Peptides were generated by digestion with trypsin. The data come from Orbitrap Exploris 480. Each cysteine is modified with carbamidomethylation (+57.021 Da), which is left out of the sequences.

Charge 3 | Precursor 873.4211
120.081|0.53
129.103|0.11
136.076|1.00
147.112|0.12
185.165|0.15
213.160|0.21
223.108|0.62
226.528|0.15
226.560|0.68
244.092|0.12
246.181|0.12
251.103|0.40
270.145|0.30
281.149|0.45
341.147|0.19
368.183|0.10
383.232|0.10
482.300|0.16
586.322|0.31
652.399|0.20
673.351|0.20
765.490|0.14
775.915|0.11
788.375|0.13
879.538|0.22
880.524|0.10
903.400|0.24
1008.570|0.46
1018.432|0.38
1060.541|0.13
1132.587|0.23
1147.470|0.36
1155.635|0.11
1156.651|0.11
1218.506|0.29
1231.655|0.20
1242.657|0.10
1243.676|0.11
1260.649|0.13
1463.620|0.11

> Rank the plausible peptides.
KPIEAILNEFSGTAEDDDSPAGDVK
ID confidence: high, 99%
Other candidates: none

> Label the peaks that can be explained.
147.11 y1 +K
246.18 y2 +V
586.32 y6
673.35 y7 +S
788.38 y8 +D
903.40 y9 +D
1018.43 y10 +D
1147.47 y11 +E
1218.51 y12 +A
1463.62 y15 +SGT
652.40 b6
765.49 b7 +L
879.54 b8 +N
1008.57 b9 +E
1155.64 b10 +F
1242.66 b11 +S
129.10 y1-H2O
244.09 internal-NE
341.15 internal-PAGD
120.08 immonium F

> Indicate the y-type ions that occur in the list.
y1, y2, y6, y7, y8, y9, y10, y11, y12 and y15.